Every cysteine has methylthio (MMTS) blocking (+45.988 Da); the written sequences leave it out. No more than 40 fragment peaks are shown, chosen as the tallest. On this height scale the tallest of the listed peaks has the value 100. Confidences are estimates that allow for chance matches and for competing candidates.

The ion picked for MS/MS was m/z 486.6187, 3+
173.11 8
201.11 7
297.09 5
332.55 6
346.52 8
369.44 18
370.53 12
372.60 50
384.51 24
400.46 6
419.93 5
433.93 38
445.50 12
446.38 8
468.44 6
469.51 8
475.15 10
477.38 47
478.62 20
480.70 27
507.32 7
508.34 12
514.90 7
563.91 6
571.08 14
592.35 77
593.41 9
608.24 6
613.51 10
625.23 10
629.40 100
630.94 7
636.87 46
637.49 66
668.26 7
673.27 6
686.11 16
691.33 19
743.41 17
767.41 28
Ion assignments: {"445.50": "y4", "592.35": "y5 +F", "691.33": "y6 +V", "346.52": "y6(2+)", "629.40": "y12(2+)", "686.11": "y13(2+) +L", "201.11": "b2 +SL", "400.46": "b4 +AK", "668.26": "b7 +PGN", "767.41": "b8 +V", "384.51": "b8(2+)", "433.93": "b9(2+) +V", "507.32": "b10(2+) +F", "563.91": "b11(2+) +I", "173.11": "a2", "480.70": "p-H2O(3+)", "593.41": "y5 M+1"}
Peptide matches:
1) SLAKPGNVVFIANK (prob. 0.99)
Chemical formula: C67H112N18O18
Calculated mass: 1456.8402 Da
Precursor error: -4.1 ppm
Bonds covered: 8 of 13
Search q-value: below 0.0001
Observed mass: 1456.834 Da

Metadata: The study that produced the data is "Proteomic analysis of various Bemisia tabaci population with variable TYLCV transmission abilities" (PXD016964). The sample comes from Bemisia tabaci. Experimental condition: material: whole adult insects; medium: cotton seedlings. The protease used was trypsin. Run on LTQ Orbitrap Velos. Fragment m/z values are accurate only to about 0.5.